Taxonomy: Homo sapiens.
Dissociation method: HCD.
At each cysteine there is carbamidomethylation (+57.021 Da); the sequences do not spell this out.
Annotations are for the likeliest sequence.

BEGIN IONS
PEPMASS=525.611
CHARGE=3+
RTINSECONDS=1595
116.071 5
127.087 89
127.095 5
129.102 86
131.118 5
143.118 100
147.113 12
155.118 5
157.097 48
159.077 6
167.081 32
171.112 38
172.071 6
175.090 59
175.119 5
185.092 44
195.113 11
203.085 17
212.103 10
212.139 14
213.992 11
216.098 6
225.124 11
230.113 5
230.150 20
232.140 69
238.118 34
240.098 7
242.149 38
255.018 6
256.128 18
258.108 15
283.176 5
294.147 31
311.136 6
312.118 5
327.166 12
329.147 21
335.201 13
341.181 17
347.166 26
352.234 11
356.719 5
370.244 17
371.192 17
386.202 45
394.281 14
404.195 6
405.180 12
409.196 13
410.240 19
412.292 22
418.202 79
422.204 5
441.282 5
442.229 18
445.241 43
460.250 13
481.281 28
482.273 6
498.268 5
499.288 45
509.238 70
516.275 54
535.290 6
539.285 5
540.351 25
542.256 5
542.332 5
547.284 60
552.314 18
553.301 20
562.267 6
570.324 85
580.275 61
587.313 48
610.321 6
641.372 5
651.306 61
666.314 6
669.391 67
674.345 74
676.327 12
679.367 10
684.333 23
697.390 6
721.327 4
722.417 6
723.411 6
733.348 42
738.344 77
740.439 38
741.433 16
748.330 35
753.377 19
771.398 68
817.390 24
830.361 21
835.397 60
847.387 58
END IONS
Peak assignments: y1 +K (147.11), y2 +M[+15.9949] (294.15), y3 +Q (422.20), y4 +S (509.24), y5 +A (580.28), y6 +A (651.31), y7 +S (738.34), y8 +P (835.40), y8²⁺ (418.20), b2 +AV (171.11), b4 +KL (412.29), b5 +Q (540.35), b6 +E (669.39), b6²⁺ (335.20), y1-H2O (129.10), y2-CH4SO (230.15), y3-H2O (404.20), y3-NH3 (405.18), y4-CH4SO (445.24), y5-CH4SO (516.28), y5-H2O (562.27), y6-CH4SO (587.31), y7-CH4SO (674.35), y8-CH4SO (771.40), y8-H2O (817.39), y8-CH4SO²⁺ (386.20), y8-H2O²⁺ (409.20), b4-H2O (394.28), b7-H2O (722.42), b8-H2O²⁺ (410.24), a2 (143.12), internal SAA-H2O (212.10), internal SAA (230.11), internal APS-H2O (238.12), internal APS (256.13), internal QEA-H2O (311.14), internal APSA (327.17), internal QEA (329.15), internal KLQ (370.24), internal LQE (371.19), internal LQEA (442.23), internal KLQE (499.29), internal PSAASQ (542.26)
Hits:
#1 AVKLQEAPSAASQM[+15.9949]K [0.99]
Mods: oxidation on M14
Molecular formula: C66H115N19O23S
Calculated monoisotopic mass: 1573.8134 Da
Intensity explained: 56%
Bonds covered: 12 of 14
Protein: Protein PRRC2B (PRRC2B, Q5JSZ5)
Position in protein: 2198-2212
Organism: Homo sapiens
Precursor neutral mass: 1573.811 Da